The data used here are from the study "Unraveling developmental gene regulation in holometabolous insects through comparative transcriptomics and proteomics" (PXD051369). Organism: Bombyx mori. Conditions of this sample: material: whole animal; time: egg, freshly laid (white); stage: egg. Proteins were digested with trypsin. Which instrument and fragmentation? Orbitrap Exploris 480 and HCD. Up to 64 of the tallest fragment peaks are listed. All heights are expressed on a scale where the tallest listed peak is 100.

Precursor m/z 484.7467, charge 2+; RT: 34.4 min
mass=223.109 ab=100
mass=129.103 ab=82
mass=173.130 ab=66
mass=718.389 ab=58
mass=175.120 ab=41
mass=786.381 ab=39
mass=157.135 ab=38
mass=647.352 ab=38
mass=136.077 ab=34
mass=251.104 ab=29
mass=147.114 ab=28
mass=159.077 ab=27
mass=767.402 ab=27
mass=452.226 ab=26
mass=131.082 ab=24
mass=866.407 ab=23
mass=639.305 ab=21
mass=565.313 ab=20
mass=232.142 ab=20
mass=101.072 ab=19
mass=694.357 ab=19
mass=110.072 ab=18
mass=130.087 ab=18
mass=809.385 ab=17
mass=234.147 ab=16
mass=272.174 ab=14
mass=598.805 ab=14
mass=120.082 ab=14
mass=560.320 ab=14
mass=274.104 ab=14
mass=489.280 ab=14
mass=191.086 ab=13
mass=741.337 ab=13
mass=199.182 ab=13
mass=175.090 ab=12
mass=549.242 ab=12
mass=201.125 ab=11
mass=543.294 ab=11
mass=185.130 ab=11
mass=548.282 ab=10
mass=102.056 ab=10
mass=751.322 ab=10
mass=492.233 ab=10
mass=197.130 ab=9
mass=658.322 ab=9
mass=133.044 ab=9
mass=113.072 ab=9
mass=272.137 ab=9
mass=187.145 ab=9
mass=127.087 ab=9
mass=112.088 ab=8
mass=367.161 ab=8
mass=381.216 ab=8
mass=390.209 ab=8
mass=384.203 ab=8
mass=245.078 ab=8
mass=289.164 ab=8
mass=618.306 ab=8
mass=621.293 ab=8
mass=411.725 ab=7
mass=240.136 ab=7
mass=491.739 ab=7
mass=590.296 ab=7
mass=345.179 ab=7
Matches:
- SYASAVTNR [secure, 99%]
Modifications: none | Cleavages seen: 7 of 8 | Measured neutral mass: 967.479 Da | Residues whose order the peaks leave open: S1-Y2
Assigned peaks: {"a2": 223.11, "y7": 718.39, "y1": 175.12, "y6": 647.35, "Y immonium": 136.08, "b2": 251.10, "y5": 560.32, "y4": 489.28, "y5-17": 543.29, "y2-17": 272.14, "R-17 immonium": 112.09, "y3": 390.21, "y2": 289.16}